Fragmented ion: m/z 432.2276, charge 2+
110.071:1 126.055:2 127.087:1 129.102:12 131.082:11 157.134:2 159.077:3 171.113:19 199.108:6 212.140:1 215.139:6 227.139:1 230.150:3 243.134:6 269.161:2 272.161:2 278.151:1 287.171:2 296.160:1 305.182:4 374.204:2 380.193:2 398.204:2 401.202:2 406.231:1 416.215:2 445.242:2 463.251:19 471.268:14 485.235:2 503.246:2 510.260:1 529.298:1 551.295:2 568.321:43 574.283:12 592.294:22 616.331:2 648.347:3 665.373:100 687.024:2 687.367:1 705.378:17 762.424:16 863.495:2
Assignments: 305.182: y3; 406.231: y4; 463.251: y5; 592.294: y6; 705.378: y7; 159.077: b2; 272.161: b3; 401.202: b4; 687.367: b7; 287.171: y3-H2O; 445.242: y5-H2O; 574.283: y6-H2O; 131.082: a2; 374.204: internal GTKS; 416.215: internal EGTK
Candidate sequences:
#1 SAIEGTKSA: high
Elemental formula: C35H62N10O15
Precursor mass error: +1.2 ppm
Explained intensity: 28%
Cleavages seen: 6 of 8
Measured neutral mass: 862.441 Da

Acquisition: The sample originates from Homo sapiens. Sample details: material: primary tumor tissue (colon); clinical group: colorectal adenocarcinoma; extract: HLA class I peptides (W6/32 immunoprecipitation). The peptides were analyzed without enzymatic digestion. The experiment used Orbitrap Ascend as its mass spectrometer.